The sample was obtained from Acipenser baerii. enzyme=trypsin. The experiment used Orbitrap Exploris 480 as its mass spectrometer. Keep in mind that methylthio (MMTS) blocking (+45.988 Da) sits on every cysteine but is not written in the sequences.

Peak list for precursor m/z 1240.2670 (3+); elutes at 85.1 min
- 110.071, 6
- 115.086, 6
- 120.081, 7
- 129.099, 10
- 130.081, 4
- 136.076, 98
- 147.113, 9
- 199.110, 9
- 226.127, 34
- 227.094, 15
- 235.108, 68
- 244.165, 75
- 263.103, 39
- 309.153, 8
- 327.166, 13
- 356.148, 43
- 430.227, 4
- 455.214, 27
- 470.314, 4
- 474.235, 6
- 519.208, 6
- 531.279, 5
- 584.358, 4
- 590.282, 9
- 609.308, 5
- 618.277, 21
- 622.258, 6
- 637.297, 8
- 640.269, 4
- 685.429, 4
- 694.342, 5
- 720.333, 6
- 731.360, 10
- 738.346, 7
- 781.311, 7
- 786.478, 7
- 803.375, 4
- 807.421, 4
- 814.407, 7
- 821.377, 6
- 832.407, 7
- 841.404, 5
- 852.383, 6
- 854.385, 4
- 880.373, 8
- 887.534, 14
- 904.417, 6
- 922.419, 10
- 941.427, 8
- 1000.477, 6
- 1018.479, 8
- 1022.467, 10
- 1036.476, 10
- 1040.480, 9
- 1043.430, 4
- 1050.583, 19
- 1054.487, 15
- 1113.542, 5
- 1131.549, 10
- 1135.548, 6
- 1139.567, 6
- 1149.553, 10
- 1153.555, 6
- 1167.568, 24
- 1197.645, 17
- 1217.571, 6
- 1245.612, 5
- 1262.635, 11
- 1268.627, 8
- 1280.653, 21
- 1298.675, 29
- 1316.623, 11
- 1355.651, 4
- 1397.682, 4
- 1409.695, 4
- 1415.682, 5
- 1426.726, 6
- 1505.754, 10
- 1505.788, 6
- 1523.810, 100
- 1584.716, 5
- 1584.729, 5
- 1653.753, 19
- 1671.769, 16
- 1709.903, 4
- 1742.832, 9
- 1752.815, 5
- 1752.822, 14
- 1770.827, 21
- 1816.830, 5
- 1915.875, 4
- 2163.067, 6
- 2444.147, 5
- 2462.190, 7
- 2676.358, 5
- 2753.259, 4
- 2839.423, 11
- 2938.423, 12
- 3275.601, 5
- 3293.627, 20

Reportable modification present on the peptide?
Nope.

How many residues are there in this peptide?
Length: 31 residues.

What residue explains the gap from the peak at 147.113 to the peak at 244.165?
The gap comes to 97.052. The residue that fits is proline (P), residue mass 97.053.

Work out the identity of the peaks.
110.071 imm H; 120.081 imm F; 136.076 imm Y; 147.113 y1; 235.108 a2; 244.165 y2; 263.103 b2; 309.153 internal PQT-H2O; 327.166 internal PQT; 430.227 internal TTNL; 455.214 internal PEEV; 474.235 internal PQTF; 519.208 internal YPEE; 618.277 internal PEEVY; 637.297 internal PQTFY; 685.429 y6; 731.360 internal PEEVYI; 738.346 internal PQTFYT; 781.311 b6; 786.478 y7; 852.383 a7; 880.373 b7; 1043.430 b8; 1050.583 y9; 1197.645 y10; 1505.788 y13-H2O; 1523.810 y13; 1709.903 y15; 2163.067 y19; 2676.358 y23; 2839.423 y24; 3275.601 y28-H2O; 3293.627 y28

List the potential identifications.
#1 DFYPEEVYITWLHSDNSVPQTFYTTTNLIPK (0.99)